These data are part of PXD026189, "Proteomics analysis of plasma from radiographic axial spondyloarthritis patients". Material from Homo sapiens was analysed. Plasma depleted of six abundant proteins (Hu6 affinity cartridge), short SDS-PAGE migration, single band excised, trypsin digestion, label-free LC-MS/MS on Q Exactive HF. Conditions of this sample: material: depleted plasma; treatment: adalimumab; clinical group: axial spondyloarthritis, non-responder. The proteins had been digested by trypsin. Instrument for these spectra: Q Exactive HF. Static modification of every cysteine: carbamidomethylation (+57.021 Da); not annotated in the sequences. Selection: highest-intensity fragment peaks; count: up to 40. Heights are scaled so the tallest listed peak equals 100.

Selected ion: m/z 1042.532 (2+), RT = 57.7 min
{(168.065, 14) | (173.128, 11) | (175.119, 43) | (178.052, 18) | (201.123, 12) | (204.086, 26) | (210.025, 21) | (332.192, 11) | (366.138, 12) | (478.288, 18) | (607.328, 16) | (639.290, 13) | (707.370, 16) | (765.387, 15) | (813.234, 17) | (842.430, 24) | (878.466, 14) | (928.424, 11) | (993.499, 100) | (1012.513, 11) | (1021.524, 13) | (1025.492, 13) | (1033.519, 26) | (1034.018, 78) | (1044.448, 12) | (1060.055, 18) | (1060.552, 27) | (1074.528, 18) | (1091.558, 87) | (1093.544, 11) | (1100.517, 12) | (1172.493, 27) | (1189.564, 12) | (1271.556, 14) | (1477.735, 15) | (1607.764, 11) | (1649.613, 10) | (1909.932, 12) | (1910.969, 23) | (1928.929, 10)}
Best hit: SLAELGGHLDQQVEEFRR (90%)
Chemical formula: C89H142N28O30
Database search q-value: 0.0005
Protein: Apolipoprotein A-IV (APOA4, P06727)
Taxon: Homo sapiens
Precursor neutral mass: 2083.049 Da
Peak assignments:
993.499  b10
1091.558  y8
1034.018  parent-NH3^2+
175.119  y1
1033.519  parent-H2O^2+
842.430  y14^2+
478.288  y3
1074.528  y8-NH3
607.328  y4
765.387  b8
1477.735  b14
878.466  b9
1909.932  b17
201.123  b2
1189.564  y9-NH3
173.128  a2